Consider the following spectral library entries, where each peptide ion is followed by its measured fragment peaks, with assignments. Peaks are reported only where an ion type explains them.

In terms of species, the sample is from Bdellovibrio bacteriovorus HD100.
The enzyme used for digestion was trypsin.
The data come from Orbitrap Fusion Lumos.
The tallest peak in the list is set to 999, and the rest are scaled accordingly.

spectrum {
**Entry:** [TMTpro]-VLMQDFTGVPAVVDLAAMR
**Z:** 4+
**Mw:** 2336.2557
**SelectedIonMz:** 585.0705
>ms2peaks
120.080,261 imm. F
169.097,162 internal PA
268.165,229 internal VPA
300.154,101 internal DLA
377.195,188 y3
404.282,624 b1
448.232,289 y4
517.366,999 b2
561.315,422 y5
648.407,295 b3
676.343,463 y6
775.414,312 y7
776.475,162 b4
874.482,119 y8
891.489,331 b5
1042.572,349 y10
1196.632,153 b8
}
ID confidence: 99%

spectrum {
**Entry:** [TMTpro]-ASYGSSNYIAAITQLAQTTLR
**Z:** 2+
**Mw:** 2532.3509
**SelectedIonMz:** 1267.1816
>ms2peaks
305.214,146 intact tag
348.257,210 a1
376.251,999 b1
463.283,462 b2
490.297,139 y4
598.351,261 a3
608.333,144 b3-H2O
618.351,141 y5
626.344,574 b3
683.366,308 b4
689.391,322 y6
770.401,384 b5
802.476,194 y7
857.431,251 b6
930.531,110 y8
971.478,317 b7
1031.584,700 y9
1106.541,151 a8
1134.539,562 b8
1144.666,271 y10
1215.717,457 y11
1247.624,495 b9
1258.677,405 precursor-NH3^2
1286.746,720 y12
1287.741,753 y12 13C
1318.658,328 b10
1389.681,183 b11
1390.695,244 b11 13C
1399.831,240 y13
1502.779,222 b12
1562.889,160 y14
1850.984,146 y17
1908.020,209 y18
1909.019,427 y18 13C
}
ID confidence: 99%

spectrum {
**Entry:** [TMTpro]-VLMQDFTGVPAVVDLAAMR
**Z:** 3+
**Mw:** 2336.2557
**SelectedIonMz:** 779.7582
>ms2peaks
120.080,198 imm. F
169.096,136 internal PA
268.165,103 internal VPA
404.281,189 b1
517.366,389 b2
521.788,74 y10^2
561.315,327 y5
648.405,324 b3
676.342,142 y6
775.409,231 y7
776.463,241 b4
874.477,183 y8
891.489,530 b5
1042.568,999 y10
1196.630,137 b8
1198.657,113 y12
}
ID confidence: 99%